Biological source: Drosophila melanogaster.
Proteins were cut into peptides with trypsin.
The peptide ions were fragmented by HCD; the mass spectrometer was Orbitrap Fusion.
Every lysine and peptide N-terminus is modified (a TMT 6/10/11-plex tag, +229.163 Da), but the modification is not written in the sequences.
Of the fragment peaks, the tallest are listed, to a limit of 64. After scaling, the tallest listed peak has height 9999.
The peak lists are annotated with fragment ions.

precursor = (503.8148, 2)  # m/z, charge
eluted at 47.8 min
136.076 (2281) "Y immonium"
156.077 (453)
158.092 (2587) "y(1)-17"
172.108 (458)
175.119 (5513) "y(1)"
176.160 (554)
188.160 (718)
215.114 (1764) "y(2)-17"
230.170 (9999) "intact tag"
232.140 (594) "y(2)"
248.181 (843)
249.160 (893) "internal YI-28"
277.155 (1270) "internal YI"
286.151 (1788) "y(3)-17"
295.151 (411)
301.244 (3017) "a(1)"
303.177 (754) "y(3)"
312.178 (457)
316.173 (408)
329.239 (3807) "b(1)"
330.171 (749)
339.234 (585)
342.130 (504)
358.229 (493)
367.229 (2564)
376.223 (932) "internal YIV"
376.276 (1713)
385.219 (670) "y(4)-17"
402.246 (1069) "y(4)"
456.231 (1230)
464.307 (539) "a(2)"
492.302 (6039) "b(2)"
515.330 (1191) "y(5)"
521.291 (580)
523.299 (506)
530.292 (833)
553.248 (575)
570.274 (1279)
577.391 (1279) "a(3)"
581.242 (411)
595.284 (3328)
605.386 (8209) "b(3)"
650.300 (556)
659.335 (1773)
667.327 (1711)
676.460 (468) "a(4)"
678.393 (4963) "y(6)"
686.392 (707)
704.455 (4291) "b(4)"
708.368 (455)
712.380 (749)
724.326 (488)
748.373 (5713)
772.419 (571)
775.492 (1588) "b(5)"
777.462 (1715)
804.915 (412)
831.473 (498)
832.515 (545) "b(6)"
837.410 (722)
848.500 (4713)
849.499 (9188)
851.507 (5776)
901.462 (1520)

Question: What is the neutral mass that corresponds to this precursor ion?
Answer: 1005.615 Da, the result of (m/z minus 1.00728) times 2.

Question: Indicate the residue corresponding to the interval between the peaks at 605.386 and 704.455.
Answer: The match is valine (V): gap 99.069, residue mass 99.068.

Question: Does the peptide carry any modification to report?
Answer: No, none.

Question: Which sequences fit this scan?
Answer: VYIVAGR
Posterior probability: 99%